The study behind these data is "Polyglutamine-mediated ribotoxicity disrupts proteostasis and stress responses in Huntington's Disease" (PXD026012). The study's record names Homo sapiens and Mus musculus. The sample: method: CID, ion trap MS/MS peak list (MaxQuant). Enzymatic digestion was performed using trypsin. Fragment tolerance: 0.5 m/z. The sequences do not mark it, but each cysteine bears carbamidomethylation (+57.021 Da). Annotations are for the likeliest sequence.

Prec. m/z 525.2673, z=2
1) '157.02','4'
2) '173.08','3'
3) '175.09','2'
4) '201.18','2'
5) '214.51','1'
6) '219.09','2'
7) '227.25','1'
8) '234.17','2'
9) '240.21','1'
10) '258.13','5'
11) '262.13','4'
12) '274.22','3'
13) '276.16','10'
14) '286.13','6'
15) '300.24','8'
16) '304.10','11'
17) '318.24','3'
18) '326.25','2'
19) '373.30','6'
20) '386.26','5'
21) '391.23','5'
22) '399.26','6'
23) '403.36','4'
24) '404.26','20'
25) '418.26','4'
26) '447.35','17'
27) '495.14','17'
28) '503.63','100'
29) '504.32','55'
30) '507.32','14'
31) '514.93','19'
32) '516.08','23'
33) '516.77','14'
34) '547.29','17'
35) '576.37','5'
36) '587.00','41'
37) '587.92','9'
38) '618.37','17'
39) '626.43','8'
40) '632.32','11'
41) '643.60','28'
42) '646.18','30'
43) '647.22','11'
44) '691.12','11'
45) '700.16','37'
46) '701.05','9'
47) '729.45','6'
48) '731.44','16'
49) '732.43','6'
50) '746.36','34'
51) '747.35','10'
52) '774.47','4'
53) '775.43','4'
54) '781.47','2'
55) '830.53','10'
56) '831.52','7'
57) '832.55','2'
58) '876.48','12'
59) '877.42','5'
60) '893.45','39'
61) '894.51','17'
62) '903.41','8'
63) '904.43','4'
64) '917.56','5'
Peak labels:
y3 +QEK	404.26
y5 +EV	632.32
y6 +N	746.36
y7 +F	893.45
y7²⁺	447.35
b1 +[+43.0058]-L	157.02
b2 +F	304.10
b3 +N	418.26
b4 +E	547.29
b5 +V	646.18
b6 +Q	774.47
b7 +E	903.41
y2-H2O	258.13
y3-H2O	386.26
y7-NH3	876.48
b2-H2O	286.13
a5	618.37
y2 or a2	276.16
parent-H2O²⁺	516.08
b5 M+1	647.22
y6 M+1	747.35
y7-NH3 M+1	877.42
y7 M+1	894.51
b7 M+1	904.43
Sequence: [+43.0058]-LFNEVQEK 0.90
Elemental formula: C46H72N12O16
Calculated monoisotopic mass: 1048.5189 Da
Precursor mass error: +1.1 ppm
Backbone bonds with an ion: 7 of 7
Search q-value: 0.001
From protein: RNA cytidine acetyltransferase (NAT10, Q9H0A0)
Residues: 905-912
Precursor neutral mass: 1048.520 Da
Order taken from the database: none